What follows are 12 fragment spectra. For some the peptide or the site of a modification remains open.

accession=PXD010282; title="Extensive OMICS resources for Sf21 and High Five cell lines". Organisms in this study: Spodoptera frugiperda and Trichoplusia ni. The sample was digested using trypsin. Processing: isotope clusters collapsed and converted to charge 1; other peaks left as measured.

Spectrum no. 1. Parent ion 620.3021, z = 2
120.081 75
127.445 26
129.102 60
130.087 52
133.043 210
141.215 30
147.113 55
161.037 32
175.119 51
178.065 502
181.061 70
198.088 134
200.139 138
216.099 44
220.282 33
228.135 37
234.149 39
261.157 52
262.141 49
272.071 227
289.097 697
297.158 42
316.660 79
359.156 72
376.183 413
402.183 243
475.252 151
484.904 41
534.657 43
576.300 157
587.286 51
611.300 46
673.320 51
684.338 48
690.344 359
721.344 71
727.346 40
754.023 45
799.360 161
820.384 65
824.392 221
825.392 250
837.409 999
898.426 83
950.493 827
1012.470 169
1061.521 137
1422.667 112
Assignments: 147.113 y1, 262.141 y2, 376.183 y3, 475.252 y4, 576.300 y5, 690.344 y6, 837.409 y7, 950.493 y8, 289.097 b2, 402.183 b3, 129.102 y1-H2O, 130.087 y1-NH3, 359.156 y3-NH3, 673.320 y6-NH3, 820.384 y7-NH3, 1061.521 y9-NH3, 272.071 b2-NH3, 133.043 a1, 198.088 int(NT-H2O), 216.099 int(NT), 120.081 imm F
Best match: C[Carbamidomethyl]QLFNTVNDK at M+1 - fairly high, 90%
Protein: Glycogen [starch] synthase (LOC113498597, A0A7E5W1S9) | Position in protein: 475-484

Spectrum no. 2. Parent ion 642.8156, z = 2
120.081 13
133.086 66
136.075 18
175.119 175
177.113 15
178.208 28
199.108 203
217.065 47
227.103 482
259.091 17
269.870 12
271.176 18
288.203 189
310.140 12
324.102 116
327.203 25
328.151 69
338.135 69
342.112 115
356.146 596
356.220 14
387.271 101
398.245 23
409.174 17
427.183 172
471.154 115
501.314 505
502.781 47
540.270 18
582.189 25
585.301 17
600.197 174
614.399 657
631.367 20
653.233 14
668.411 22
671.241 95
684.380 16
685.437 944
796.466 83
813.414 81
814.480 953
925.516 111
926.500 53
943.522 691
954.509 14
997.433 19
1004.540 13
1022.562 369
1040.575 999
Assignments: 175.119 y1, 288.203 y2, 387.271 y3, 501.314 y4, 614.399 y5, 685.437 y6, 814.480 y7, 943.522 y8, 1040.575 y9, 342.112 b3, 471.154 b4, 600.197 b5, 671.241 b6, 997.433 b9, 271.176 y2-NH3, 668.411 y6-NH3, 796.466 y7-H2O, 925.516 y8-H2O, 926.500 y8-NH3, 1022.562 y9-H2O, 324.102 b3-H2O, 582.189 b5-H2O, 217.065 a2, 199.108 int(TP), 227.103 int(PE), 259.091 int(EE), 310.140 int(TPE-H2O), 327.203 int(LNV), 328.151 int(TPE), 338.135 int(PEE-H2O), 356.146 int(PEE), 427.183 int(PEEA), 540.270 int(PEEAL)
Best match: C[Pyro-carbamidomethyl]TPEEALNVLR - medium, 75%

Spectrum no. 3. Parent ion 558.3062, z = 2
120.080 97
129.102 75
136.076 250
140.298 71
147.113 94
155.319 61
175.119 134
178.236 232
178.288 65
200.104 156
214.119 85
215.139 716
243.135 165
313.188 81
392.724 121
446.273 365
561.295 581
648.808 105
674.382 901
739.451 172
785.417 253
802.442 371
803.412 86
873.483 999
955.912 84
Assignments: 175.119 y1, 446.273 y4, 561.295 y5, 674.382 y6, 802.442 y7, 873.483 y8, 243.135 b2, 785.417 y7-NH3, 392.724 y7-H2O 2+, 215.139 a2, 200.104 int(AQ), 313.188 int(LAQ)
Best match: ELAQLN[Deamidated]GTLR - high, 99%

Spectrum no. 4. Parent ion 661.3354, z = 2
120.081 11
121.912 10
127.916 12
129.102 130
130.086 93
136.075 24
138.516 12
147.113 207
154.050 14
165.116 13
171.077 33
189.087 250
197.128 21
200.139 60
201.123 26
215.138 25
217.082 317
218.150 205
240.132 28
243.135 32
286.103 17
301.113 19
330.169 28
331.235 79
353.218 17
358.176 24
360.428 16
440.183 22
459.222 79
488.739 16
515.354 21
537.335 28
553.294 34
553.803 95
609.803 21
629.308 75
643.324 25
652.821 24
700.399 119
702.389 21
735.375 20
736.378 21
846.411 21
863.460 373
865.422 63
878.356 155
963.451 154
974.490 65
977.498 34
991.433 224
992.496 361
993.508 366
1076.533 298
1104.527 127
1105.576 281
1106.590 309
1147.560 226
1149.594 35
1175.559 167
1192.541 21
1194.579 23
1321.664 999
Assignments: no assignments
Best match: none found

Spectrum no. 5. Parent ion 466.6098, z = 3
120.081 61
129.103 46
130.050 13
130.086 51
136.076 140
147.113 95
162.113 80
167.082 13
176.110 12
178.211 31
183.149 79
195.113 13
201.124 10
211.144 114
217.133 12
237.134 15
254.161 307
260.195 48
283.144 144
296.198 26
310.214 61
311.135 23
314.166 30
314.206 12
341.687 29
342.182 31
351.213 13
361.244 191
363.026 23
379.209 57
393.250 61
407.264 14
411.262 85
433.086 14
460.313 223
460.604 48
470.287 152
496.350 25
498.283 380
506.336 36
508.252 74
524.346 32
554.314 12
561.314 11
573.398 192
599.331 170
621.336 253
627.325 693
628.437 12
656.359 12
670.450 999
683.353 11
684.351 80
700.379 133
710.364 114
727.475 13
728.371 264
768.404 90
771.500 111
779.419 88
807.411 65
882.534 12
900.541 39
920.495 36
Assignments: 147.113 y1, 260.195 y2, 361.244 y3, 460.313 y4, 573.398 y5, 670.450 y6, 771.500 y7, 900.541 y8, 254.161 b2, 351.213 b3, 176.110 b3 2+, 498.283 b4, 627.325 b5, 314.166 b5 2+, 728.371 b6, 129.103 y1-H2O, 130.086 y1-NH3, 882.534 y8-H2O, 237.134 b2-NH3, 710.364 b6-H2O, 807.411 b7-H2O, 920.495 b8-H2O, 470.287 a4, 599.331 a5, 700.379 a6, 460.604 precursor-H2O 3+, 183.149 int(PL-CO), 195.113 int(PP), 201.124 int(VT), 211.144 int(PL), 296.198 int(LVT-H2O), 310.214 int(PLV), 314.206 int(LVT), 342.182 int(PPF), 411.262 int(TPLV), 524.346 int(PLVTL), 120.081 imm F
Best match: RPPFETPLVTLK - high, 99%
Protein: Cysteine and histidine-rich domain-containing protein (LOC113497396, A0A7E5VX96) | Position in protein: 105-116

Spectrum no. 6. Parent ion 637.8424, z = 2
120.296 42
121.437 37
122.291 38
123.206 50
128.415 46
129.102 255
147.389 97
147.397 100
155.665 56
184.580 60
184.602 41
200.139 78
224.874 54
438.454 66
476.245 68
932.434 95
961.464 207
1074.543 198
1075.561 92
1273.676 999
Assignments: 476.245 y4, 961.464 y8, 1074.543 y9, 200.139 b2, 1273.676 precursor
Best match: AKIEQIDEATR at M+1 - fairly high, 90%
Protein: Citron Rho-interacting kinase-like (LOC113508205, A0A7E5X1D0) | Position in protein: 333-343

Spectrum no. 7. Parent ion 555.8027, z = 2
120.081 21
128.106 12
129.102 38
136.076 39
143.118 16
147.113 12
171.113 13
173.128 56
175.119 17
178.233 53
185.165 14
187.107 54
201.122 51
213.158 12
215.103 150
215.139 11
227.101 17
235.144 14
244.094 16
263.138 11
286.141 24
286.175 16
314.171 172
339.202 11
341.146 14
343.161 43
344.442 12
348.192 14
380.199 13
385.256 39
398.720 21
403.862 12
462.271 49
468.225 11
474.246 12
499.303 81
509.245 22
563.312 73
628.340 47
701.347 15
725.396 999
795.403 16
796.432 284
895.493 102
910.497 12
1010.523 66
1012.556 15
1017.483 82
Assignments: 175.119 y1, 385.256 y3, 499.303 y4, 628.340 y5, 725.396 y6, 796.432 y7, 398.720 y7 2+, 895.493 y8, 1010.523 y9, 215.103 b2, 314.171 b3, 187.107 a2, 286.175 a3, 143.118 int(VA-CO), 171.113 int(VA), 227.101 int(PE), 244.094 int(EN), 286.141 int(DVA), 341.146 int(PEN)
Best match: VDVAPENPLR at M+1 - high, 99%
Protein: Hemicentin-2 (LOC113497795, A0A7E5VYB8) | Position in protein: 237-246

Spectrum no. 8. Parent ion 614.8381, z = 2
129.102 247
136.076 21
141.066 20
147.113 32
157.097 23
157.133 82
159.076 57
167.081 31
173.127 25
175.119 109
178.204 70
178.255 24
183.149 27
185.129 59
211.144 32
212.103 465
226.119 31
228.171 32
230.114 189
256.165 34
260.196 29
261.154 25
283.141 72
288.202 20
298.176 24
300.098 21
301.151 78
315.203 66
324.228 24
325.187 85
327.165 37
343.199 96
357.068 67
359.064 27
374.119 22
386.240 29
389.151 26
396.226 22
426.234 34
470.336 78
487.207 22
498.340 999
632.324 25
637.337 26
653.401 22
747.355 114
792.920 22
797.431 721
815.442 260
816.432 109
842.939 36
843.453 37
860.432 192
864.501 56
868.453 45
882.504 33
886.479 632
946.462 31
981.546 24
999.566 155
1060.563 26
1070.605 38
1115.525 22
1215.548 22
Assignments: 175.119 y1, 288.202 y2, 498.340 y4, 815.442 y6, 886.479 y7, 999.566 y8, 1070.605 y9, 159.076 b2, 230.114 b3, 343.199 b4, 797.431 y6-H2O, 981.546 y8-H2O, 141.066 b2-H2O, 212.103 b3-H2O, 325.187 b4-H2O, 396.226 b5-H2O, 315.203 a4, 157.133 int(AL-CO), 183.149 int(PL-CO), 185.129 int(AL), 211.144 int(PL), 256.165 int(ALA), 324.228 int(PLL)
Best match: ASALAW[Oxidation]DPLLR - medium, 75%

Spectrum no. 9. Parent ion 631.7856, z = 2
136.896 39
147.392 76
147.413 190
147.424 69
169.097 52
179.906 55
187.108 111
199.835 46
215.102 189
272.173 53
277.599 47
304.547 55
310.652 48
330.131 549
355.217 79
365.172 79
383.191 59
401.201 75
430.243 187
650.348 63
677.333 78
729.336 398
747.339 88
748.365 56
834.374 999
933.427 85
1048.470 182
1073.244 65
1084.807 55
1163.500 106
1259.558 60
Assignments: 272.173 y2, 430.243 y4, 747.339 y6, 834.374 y7, 933.427 y8, 1048.470 y9, 1163.500 y10, 215.102 b2, 330.131 b3, 729.336 y6-H2O, 365.172 y6-H2O 2+, 187.108 a2
Best match: VDDVSW[Oxidation]DASPR - medium, 75%

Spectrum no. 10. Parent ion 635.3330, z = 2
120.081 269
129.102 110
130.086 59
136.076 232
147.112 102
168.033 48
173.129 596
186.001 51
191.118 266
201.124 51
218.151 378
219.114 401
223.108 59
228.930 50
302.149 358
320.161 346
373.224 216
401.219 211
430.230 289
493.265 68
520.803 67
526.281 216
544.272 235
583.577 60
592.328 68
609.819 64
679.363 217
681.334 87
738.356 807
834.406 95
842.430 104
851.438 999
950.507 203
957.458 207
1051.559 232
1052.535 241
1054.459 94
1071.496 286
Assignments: 147.112 y1, 218.151 y2, 430.230 y4, 544.272 y5, 681.334 y6, 738.356 y7, 851.438 y8, 950.507 y9, 1051.559 y10, 526.281 y10 2+, 219.114 b2, 320.161 b3, 1052.535 b10, 129.102 y1-H2O, 130.086 y1-NH3, 201.124 y2-NH3, 834.406 y8-NH3, 302.149 b3-H2O, 401.219 b4-H2O, 191.118 a2, 120.081 imm F
Best match: FATVIGHNPDAK - high, 99%
Protein: Large ribosomal subunit protein uL2 (RpL8, Q95V39) | Position in protein: 133-144 | Peptide ends: one end was not made by the enzyme

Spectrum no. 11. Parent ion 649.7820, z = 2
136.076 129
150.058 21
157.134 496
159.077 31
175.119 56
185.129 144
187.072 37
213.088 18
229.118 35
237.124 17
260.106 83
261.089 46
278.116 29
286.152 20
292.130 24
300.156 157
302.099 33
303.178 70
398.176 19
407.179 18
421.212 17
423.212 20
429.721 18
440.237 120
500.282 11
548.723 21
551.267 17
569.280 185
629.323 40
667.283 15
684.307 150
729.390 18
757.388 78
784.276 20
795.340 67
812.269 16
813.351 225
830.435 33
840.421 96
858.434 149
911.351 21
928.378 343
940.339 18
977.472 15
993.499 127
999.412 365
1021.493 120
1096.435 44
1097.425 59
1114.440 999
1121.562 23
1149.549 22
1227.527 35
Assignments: 175.119 y1, 303.178 y2, 440.237 y3, 569.280 y4, 684.307 y5, 813.351 y6, 407.179 y6 2+, 928.378 y7, 999.412 y8, 1114.440 y9, 1227.527 y10, 185.129 b2, 300.156 b3, 286.152 y2-NH3, 423.212 y3-NH3, 551.267 y4-H2O, 667.283 y5-NH3, 795.340 y6-H2O, 398.176 y6-H2O 2+, 911.351 y7-NH3, 1096.435 y9-H2O, 548.723 y9-H2O 2+, 157.134 a2, 159.077 int(DA-CO), 187.072 int(DA), 229.118 int(ID), 302.099 int(DAD)
Best match: AIDADEDEHQR - high, 99%
Peptide ends: one end was not made by the enzyme

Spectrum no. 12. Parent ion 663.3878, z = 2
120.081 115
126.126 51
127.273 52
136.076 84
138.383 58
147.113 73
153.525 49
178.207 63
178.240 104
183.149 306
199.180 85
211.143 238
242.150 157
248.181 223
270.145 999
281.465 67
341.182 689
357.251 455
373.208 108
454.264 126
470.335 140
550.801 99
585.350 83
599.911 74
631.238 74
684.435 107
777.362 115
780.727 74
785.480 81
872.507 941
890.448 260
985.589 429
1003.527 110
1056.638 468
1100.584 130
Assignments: 147.113 y1, 357.251 y3, 470.335 y4, 585.350 y5, 684.435 y6, 785.480 y7, 872.507 y8, 985.589 y9, 1056.638 y10, 270.145 b3, 341.182 b4, 454.264 b5, 242.150 a3, 183.149 int(LP-CO), 211.143 int(LP), 373.208 int(ALST)
Best match: [Formyl]-AGLALSTVDLPIK - fairly high, 85%